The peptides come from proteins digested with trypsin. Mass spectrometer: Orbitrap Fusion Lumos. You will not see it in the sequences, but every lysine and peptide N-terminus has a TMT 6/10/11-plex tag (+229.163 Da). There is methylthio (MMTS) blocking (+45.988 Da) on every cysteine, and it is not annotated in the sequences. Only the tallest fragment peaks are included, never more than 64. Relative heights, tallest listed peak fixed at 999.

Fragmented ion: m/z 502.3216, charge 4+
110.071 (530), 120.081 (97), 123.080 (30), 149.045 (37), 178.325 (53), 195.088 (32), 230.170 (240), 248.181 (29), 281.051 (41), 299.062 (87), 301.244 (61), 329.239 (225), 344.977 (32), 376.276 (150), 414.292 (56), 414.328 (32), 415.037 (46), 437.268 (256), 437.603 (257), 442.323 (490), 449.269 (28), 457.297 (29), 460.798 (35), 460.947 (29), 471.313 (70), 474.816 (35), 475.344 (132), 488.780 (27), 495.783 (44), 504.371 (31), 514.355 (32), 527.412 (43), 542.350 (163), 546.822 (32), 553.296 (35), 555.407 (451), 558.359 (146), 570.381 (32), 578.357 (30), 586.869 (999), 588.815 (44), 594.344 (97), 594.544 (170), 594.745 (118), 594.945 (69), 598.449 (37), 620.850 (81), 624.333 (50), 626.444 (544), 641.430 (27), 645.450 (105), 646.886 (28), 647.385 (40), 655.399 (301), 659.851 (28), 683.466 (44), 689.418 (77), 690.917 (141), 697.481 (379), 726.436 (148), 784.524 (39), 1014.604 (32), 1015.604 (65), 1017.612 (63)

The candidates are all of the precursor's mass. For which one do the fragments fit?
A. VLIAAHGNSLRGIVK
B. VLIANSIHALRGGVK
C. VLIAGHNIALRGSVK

Answer A: VLIAAHGNSLRGIVK.

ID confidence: 0.99
Explained peaks:
- y1+, 376.276
- y2+, 475.344
- y4+, 645.450
- y8++, 558.359
- y9++, 586.869
- y10++, 655.399
- y10+++, 437.268
- y11++, 690.917
- y11+++, 460.947
- y12++, 726.436
- b1+, 329.239
- b2+, 442.323
- b3+, 555.407
- b4+, 626.444
- b5+, 697.481
- b9++, 546.822
- y5-NH3+, 784.524
- y9-NH3++, 578.357
- y10-NH3++, 646.886
- a1+, 301.244
- a2+, 414.328
- a3+, 527.412
- a4+, 598.449
- int. HG, 195.088
- imm. H, 110.071
- cleaved tag, 230.170
- y10+++ M+1, 437.603
- y10-NH3++ M+1, 647.385